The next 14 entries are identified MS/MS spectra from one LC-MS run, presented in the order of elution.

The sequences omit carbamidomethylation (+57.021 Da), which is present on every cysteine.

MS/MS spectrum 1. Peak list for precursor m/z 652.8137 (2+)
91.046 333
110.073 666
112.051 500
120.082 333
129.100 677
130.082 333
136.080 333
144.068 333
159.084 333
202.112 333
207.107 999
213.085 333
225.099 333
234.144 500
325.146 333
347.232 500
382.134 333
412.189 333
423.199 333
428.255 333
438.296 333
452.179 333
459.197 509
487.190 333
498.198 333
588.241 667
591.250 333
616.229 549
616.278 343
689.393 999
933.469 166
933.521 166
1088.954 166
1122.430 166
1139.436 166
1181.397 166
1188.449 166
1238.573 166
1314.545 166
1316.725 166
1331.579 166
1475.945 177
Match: SFDHEPSSALSK
Confidence in the match: high
Other candidates: none in contention
Monoisotopic mass: 1303.6044 Da
Share of listed intensity explained: 49%
Observed mass: 1303.613 Da
Residues the ladder does not order: S1-H4, P6-A9, S11-K12
Matched peaks: {"immonium H": 110.073, "immonium F": 120.082, "y1-H2O+": 129.100, "y1-NH3+": 130.082, "a2+": 207.107, "y2+": 234.144, "y3+": 347.232, "int DHE": 382.134, "a4+": 459.197, "b4+": 487.190, "a5+": 588.241, "b5+": 616.229, "y7+": 689.393}

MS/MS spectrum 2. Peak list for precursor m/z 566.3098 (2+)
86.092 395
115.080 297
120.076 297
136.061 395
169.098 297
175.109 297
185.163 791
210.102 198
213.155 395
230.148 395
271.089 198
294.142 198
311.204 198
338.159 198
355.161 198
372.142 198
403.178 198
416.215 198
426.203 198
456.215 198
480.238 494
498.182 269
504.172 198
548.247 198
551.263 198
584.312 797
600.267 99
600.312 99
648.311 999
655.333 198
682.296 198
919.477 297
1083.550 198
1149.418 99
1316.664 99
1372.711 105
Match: VLISAPAGEM(+15.99)K
Confidence in the match: high
Other candidates: none in contention
Monoisotopic mass: 1130.6005 Da
Share of listed intensity explained: 40%
Observed mass: 1130.605 Da
Residues the ladder does not order: V1-L2, I3-A5, A7-E9, M10-K11
Matched peaks: {"a2+": 185.163, "b2+": 213.155, "y2+": 294.142, "int PAGE": 355.161, "y4-CH4SO+": 416.215, "y5+": 551.263, "y6-CH4SO+": 584.312, "y6+": 648.311, "y9+": 919.477}

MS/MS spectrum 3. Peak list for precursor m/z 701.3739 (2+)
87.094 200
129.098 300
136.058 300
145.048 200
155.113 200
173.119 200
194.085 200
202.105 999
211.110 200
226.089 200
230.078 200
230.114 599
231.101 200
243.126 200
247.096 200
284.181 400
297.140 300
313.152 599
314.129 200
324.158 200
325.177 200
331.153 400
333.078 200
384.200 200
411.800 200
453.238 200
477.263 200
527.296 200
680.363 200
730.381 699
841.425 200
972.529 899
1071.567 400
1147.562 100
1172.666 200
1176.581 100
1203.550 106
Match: TQTVLEAQGEVAR
Confidence in the match: high
Other candidates: none in contention
Monoisotopic mass: 1400.7260 Da
Share of listed intensity explained: 41%
Observed mass: 1400.733 Da
Residues the ladder does not order: T1-Q2, L5-E6, A7-R13
Matched peaks: {"b2+": 230.114, "b3-H2O+": 313.152, "b3-NH3+": 314.129, "b3+": 331.153, "y10-H2O++": 527.296, "y7+": 730.381, "y8-H2O+": 841.425, "y9+": 972.529, "y10+": 1071.567, "y11+": 1172.666}

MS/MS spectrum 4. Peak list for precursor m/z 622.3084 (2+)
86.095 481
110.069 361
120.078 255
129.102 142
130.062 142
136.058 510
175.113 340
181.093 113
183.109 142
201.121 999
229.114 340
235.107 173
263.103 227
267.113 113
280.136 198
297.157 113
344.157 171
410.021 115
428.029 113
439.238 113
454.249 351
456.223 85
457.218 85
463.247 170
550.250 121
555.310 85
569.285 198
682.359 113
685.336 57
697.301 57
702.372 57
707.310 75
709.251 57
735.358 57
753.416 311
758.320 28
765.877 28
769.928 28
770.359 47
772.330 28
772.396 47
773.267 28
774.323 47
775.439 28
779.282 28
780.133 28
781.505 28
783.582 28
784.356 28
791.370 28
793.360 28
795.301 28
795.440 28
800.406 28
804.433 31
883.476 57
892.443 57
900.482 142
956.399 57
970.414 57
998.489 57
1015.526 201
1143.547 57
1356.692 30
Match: DIDFALDAAHR
Confidence in the match: very high
Other candidates: none in contention
Monoisotopic mass: 1242.5993 Da
Share of listed intensity explained: 57%
Observed mass: 1242.602 Da
Residues the ladder does not order: D1-I2, A8-H10
Matched peaks: {"immonium L/I": 86.095, "immonium H": 110.069, "immonium F": 120.078, "y1+": 175.113, "a2+": 201.121, "b2+": 229.114, "int DF-CO": 235.107, "int DF": 263.103, "b3+": 344.157, "y4+": 454.249, "y5+": 569.285, "y6+": 682.359, "y7+": 753.416, "b7-H2O+": 772.330, "y8-NH3+": 883.476, "y8+": 900.482, "y9-NH3+": 998.489, "y9+": 1015.526}

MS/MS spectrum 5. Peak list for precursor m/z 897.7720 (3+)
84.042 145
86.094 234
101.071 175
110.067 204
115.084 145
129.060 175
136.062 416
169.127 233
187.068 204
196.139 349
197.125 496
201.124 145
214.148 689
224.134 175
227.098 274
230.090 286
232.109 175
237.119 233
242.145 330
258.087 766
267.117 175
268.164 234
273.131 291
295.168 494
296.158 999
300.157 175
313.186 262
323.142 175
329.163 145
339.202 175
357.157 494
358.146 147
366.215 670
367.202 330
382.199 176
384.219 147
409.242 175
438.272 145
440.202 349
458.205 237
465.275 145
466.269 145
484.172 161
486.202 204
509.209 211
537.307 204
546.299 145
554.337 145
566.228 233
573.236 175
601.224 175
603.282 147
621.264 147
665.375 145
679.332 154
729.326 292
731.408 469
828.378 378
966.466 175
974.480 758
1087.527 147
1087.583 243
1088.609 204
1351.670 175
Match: QIAAVAEDGEPCVTYIGADGAGHYVK
Confidence in the match: high
Other candidates: none in contention
Monoisotopic mass: 2690.2646 Da
Share of listed intensity explained: 65%
Observed mass: 2690.294 Da
Residues the ladder does not order: Q1-I2, V5-A6, E7-V13, T14-Y15, G17-D19, G20-G22, Y24-K26
Matched peaks: {"immonium E-H2O": 84.042, "immonium L/I": 86.094, "a1+": 101.071, "y2-NH3++": 115.084, "int GE": 187.068, "int VT": 201.124, "a2+": 214.148, "b2-H2O+": 224.134, "int EP": 227.098, "b2+": 242.145, "int PC": 258.087, "b3-H2O+": 295.168, "b3-NH3+": 296.158, "int VAE": 300.157, "b3+": 313.186, "int GAGH": 323.142, "y6-NH3++": 329.163, "int PCV": 357.157, "int GHY": 358.146, "b4-H2O+": 366.215, "b4-NH3+": 367.202, "b4+": 384.219, "y3+": 409.242, "int PCVT": 458.205, "b5-H2O+": 465.275, "b5-NH3+": 466.269, "int EPCV": 486.202, "b6-NH3+": 537.307, "y4+": 546.299, "b6+": 554.337, "int PCVTY": 621.264, "b7-H2O+": 665.375, "y7+": 731.408, "y8-H2O+": 828.378, "b10-H2O+": 966.466, "y10+": 974.480, "y11+": 1087.527, "y13+": 1351.670}

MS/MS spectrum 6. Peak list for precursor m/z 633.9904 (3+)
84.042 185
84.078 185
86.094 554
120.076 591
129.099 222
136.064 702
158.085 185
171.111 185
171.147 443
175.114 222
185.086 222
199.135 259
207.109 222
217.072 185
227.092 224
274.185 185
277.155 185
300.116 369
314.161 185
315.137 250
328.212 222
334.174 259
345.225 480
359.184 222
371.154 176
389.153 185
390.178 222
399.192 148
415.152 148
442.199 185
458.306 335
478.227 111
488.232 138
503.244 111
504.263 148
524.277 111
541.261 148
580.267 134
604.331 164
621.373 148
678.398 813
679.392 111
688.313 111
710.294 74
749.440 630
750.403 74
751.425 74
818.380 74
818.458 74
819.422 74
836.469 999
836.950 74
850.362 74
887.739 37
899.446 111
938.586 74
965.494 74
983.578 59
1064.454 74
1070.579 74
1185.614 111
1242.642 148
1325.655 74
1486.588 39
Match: VVDTTAAGDSFSAGYLAVR
Confidence in the match: very high
Other candidates: none in contention
Monoisotopic mass: 1898.9374 Da
Share of listed intensity explained: 49%
Observed mass: 1898.949 Da
Residues the ladder does not order: V1-D3, T4-A7, S10-F11
Matched peaks: {"immonium L/I": 86.094, "int AV": 171.111, "a2+": 171.147, "y1+": 175.114, "y2+": 274.185, "int YL": 277.155, "b3+": 314.161, "int GYL": 334.174, "y3+": 345.225, "y4+": 458.306, "y5-NH3+": 604.331, "y5+": 621.373, "y6+": 678.398, "y6+ 13C": 679.392, "y7+": 749.440, "y8-H2O+": 818.458, "y8-NH3+": 819.422, "y8+": 836.469, "b10-H2O+": 899.446, "y9-H2O+": 965.494, "b11+": 1064.454, "y10+": 1070.579, "y11+": 1185.614, "y12+": 1242.642}

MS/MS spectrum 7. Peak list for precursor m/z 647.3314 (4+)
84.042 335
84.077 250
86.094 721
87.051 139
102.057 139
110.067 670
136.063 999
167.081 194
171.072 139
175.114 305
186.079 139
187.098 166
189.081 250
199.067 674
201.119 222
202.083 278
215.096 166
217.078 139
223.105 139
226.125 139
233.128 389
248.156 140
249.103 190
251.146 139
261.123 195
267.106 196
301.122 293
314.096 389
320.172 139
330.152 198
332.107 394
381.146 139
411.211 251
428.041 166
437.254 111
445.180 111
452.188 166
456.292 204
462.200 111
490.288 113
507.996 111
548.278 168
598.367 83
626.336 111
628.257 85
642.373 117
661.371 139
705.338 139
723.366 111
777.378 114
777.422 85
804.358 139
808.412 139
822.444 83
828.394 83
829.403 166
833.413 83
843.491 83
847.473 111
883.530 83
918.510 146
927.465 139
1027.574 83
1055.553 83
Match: DTDVPYSNIVALNEHASVLHYTK
Confidence in the match: high
Other candidates: none in contention
Monoisotopic mass: 2585.2762 Da
Share of listed intensity explained: 36%
Observed mass: 2585.296 Da
Residues the ladder does not order: D1-T2, V4-E14, S17-V18, T22-K23
Matched peaks: {"immonium E-H2O": 84.042, "immonium L/I": 86.094, "immonium E": 102.057, "a2+": 189.081, "b2-H2O+": 199.067, "b2+": 217.078, "y2+": 248.156, "b3-H2O+": 314.096, "b3+": 332.107, "int NEH": 381.146, "y3+": 411.211, "int SVLH": 437.254, "int NEHA": 452.188, "int PYSN": 462.200, "y4+": 548.278, "y5+": 661.371, "y7+": 847.473, "y8+": 918.510, "y9+": 1055.553}

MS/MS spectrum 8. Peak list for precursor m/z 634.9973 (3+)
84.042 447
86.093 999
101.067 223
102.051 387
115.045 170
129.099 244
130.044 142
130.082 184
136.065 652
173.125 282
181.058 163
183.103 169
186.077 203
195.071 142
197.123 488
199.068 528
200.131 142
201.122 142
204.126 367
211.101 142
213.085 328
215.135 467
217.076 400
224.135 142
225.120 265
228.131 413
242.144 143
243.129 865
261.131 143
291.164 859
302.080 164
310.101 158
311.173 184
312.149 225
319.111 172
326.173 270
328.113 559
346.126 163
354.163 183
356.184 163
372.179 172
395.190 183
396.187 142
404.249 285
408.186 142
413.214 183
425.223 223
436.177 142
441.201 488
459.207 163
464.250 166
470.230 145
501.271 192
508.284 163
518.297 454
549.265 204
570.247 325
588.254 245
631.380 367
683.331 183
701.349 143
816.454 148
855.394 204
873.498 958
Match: ESELEIETVGGQLNISGK
Confidence in the match: very high
Other candidates: none in contention
Monoisotopic mass: 1901.9582 Da
Share of listed intensity explained: 45%
Observed mass: 1901.970 Da
Residues the ladder does not order: E1-S2, E7-V9, G11-Q12, G17-K18
Matched peaks: {"immonium E-H2O": 84.042, "a1+": 102.051, "y1-NH3+": 130.082, "b2-H2O+": 199.068, "y2+": 204.126, "b2+": 217.076, "y3+": 291.164, "b3-H2O+": 328.113, "b3+": 346.126, "int ELE-H2O": 354.163, "int ELE": 372.179, "y4+": 404.249, "int GQLN": 413.214, "b4-H2O+": 441.201, "b4+": 459.207, "y5-NH3+": 501.271, "y5+": 518.297, "b5-H2O+": 570.247, "b5+": 588.254, "y6+": 631.380, "b6-H2O+": 683.331, "b6+": 701.349, "y8+": 816.454, "y9+": 873.498}

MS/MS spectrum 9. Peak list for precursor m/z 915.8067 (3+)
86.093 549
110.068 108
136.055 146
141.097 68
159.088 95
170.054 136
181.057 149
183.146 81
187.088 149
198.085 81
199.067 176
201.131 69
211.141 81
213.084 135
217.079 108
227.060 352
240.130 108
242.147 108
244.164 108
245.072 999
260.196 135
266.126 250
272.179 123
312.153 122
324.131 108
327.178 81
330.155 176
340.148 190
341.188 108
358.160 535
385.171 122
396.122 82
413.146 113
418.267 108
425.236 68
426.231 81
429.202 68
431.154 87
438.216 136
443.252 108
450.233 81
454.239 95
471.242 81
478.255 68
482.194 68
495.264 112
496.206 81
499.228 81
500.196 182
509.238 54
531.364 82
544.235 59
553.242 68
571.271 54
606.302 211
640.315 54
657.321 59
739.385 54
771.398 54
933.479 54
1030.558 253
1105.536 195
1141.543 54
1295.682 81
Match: EDLIWQDPLPAATHQPSAEDIASLK
Confidence in the match: high
Other candidates: none in contention
Monoisotopic mass: 2744.3657 Da
Share of listed intensity explained: 47%
Observed mass: 2744.398 Da
Residues the ladder does not order: E1-D2, Q6-T13, H14-Q15, S17-D20, A22-S23, L24-K25
Matched peaks: {"y4-NH3++": 201.131, "a2+": 217.079, "b2-H2O+": 227.060, "int PAA": 240.130, "b2+": 245.072, "y2+": 260.196, "a3+": 330.155, "b3-H2O+": 340.148, "b3+": 358.160, "int PSAE": 385.171, "y4+": 418.267, "int AEDI": 429.202, "a4+": 443.252, "b4+": 471.242, "int PSAED": 500.196, "y5+": 531.364, "y11-NH3++": 571.271, "int PAATHQ": 606.302, "b5+": 657.321, "y9+": 933.479, "y10+": 1030.558, "y11-NH3+": 1141.543, "y12+": 1295.682}

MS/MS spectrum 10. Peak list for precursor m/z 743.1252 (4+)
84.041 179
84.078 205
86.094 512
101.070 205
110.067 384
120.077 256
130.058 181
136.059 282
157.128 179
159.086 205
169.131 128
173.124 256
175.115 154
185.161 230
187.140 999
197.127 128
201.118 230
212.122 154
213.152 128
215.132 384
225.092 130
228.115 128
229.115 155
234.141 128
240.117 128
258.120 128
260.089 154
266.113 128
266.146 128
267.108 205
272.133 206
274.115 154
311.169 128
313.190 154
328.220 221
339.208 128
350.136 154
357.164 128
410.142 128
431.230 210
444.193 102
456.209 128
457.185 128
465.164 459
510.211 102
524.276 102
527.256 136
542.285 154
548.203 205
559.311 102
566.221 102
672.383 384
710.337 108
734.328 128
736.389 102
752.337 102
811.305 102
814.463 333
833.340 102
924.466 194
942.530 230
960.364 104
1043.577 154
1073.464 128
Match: TLLMDEQDHGFPVSGDALTQAAIQAANR
Confidence in the match: high
Other candidates: none in contention
Monoisotopic mass: 2968.4349 Da
Share of listed intensity explained: 41%
Observed mass: 2968.472 Da
Residues the ladder does not order: T1-L2, M4-L18, A25-N27
Matched peaks: {"immonium L/I": 86.094, "immonium Q": 101.070, "y1+": 175.115, "a2+": 187.140, "b2-H2O+": 197.127, "b2+": 215.132, "int SGD": 260.089, "y2-NH3+": 272.133, "int AIQ": 313.190, "b3+": 328.220, "y4+": 431.230, "int PVSGD": 456.209, "int DHGF": 457.185, "int PVSGDA": 527.256, "y5-NH3+": 542.285, "y5+": 559.311, "y6+": 672.383, "y8+": 814.463, "y9+": 942.530, "y10+": 1043.577}

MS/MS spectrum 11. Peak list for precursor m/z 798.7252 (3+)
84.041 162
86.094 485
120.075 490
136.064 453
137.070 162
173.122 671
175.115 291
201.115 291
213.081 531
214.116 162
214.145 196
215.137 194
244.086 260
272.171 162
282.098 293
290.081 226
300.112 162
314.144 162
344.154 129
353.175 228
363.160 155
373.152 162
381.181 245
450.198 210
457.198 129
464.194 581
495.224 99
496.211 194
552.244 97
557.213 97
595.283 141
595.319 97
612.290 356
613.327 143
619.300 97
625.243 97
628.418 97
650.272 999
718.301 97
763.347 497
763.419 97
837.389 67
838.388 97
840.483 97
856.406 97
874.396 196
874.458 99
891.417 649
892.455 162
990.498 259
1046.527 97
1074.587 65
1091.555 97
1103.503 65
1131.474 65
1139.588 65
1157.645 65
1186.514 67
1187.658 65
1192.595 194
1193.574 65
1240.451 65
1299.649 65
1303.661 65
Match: SIPDSVNVNEFTTVQIWCER
Confidence in the match: high
Other candidates: none in contention
Monoisotopic mass: 2393.1322 Da
Share of listed intensity explained: 40%
Observed mass: 2393.154 Da
Residues the ladder does not order: S1-I2, P3-F11, C18-E19
Matched peaks: {"immonium L/I": 86.094, "a2+": 173.122, "y1+": 175.115, "b2+": 201.115, "y3+": 464.194, "y4+": 650.272, "y5+": 763.347, "y6-NH3+": 874.396, "y6+": 891.417, "y7+": 990.498, "y8+": 1091.555, "y9+": 1192.595, "b12+": 1303.661}

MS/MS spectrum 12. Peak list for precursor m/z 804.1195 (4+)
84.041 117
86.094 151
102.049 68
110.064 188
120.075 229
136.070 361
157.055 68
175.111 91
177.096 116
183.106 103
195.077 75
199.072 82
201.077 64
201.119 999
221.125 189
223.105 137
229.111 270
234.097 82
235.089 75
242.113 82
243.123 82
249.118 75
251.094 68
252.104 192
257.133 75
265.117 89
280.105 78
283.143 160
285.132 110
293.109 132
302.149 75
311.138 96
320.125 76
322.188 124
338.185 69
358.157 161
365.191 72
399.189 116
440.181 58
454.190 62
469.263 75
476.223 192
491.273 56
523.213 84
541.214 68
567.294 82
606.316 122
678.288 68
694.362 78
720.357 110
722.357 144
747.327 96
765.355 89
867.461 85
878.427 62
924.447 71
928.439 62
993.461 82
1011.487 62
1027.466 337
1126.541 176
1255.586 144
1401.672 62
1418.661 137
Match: DLELGGHMASYQSSATFYEVCFNHFFR
Confidence in the match: very high
Other candidates: none in contention
Monoisotopic mass: 3212.4120 Da
Share of listed intensity explained: 49%
Observed mass: 3212.449 Da
Residues the ladder does not order: D1-L2, L4-H7, M8-A9, Y11-F17, F26-R27
Matched peaks: {"immonium L/I": 86.094, "a2+": 201.119, "b2+": 229.111, "int FY-CO": 283.143, "int FY": 311.138, "y2+": 322.188, "b3+": 358.157, "int FNH": 399.189, "int FYE": 440.181, "y3+": 469.263, "b6-H2O+": 567.294, "y4+": 606.316, "a7+": 694.362, "y5+": 720.357, "b7+": 722.357, "b15-H2O++": 765.355, "y6+": 867.461, "b9+": 924.447, "b10-H2O+": 993.461, "b10+": 1011.487, "y7+": 1027.466, "y8+": 1126.541, "y9+": 1255.586, "y10-NH3+": 1401.672, "y10+": 1418.661}

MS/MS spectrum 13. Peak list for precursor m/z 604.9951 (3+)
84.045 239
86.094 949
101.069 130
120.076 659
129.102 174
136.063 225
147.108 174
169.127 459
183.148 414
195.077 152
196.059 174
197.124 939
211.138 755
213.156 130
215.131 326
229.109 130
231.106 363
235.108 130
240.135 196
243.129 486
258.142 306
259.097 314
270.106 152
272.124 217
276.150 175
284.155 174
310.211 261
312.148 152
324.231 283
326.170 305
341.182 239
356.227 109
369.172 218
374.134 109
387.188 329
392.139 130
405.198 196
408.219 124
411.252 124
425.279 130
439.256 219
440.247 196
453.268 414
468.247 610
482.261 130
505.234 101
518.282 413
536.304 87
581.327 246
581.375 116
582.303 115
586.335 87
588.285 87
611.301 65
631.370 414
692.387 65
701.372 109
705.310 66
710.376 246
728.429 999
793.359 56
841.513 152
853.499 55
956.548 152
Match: VGDPVIEFDLPLLEEK
Confidence in the match: very high
Other candidates: none in contention
Monoisotopic mass: 1811.9557 Da
Share of listed intensity explained: 53%
Observed mass: 1811.963 Da
Residues the ladder does not order: V1-D3
Matched peaks: {"immonium E-H2O": 84.045, "immonium L/I": 86.094, "a2+": 129.102, "y1+": 147.108, "y2-H2O+": 258.142, "int GDP": 270.106, "b3+": 272.124, "y2+": 276.150, "int PVI": 310.211, "int LPL": 324.231, "int DLP": 326.170, "a4+": 341.182, "b4+": 369.172, "int EFD-H2O": 374.134, "y3-H2O+": 387.188, "int EFD": 392.139, "y3+": 405.198, "int PVIE": 439.256, "a5+": 440.247, "int PLLE": 453.268, "b5+": 468.247, "int IEFD": 505.234, "y4+": 518.282, "b6+": 581.327, "y5+": 631.370, "b7-H2O+": 692.387, "b7+": 710.376, "y6+": 728.429, "y7+": 841.513, "y8+": 956.548}

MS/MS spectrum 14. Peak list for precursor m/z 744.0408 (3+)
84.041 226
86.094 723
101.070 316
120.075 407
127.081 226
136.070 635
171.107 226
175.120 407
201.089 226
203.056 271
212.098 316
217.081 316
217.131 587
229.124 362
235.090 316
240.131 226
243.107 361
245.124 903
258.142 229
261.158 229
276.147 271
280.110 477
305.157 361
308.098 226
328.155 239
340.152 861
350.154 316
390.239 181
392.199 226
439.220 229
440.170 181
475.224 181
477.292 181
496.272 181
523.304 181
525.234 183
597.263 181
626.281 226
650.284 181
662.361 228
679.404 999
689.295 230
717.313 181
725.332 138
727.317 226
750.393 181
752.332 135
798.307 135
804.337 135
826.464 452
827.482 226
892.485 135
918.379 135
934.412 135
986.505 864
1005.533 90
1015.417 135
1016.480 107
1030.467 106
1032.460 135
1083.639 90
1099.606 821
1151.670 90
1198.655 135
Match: SDYPNQVNNVLCFPFIFR
Confidence in the match: high
Other candidates: none in contention
Monoisotopic mass: 2229.0677 Da
Share of listed intensity explained: 33%
Observed mass: 2229.101 Da
Residues the ladder does not order: S1-V7, P14-F17
Matched peaks: {"immonium L/I": 86.094, "immonium Q": 101.070, "y1+": 175.120, "y2-NH3+": 305.157, "int FPF": 392.199, "y5-NH3+": 662.361, "y5+": 679.404, "b7+": 804.337, "y6+": 826.464, "y6+ 13C": 827.482, "b8+": 918.379, "y7+": 986.505, "b9-NH3+": 1015.417, "b9+": 1032.460, "y8+": 1099.606, "y9+": 1198.655}

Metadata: Enzyme: trypsin.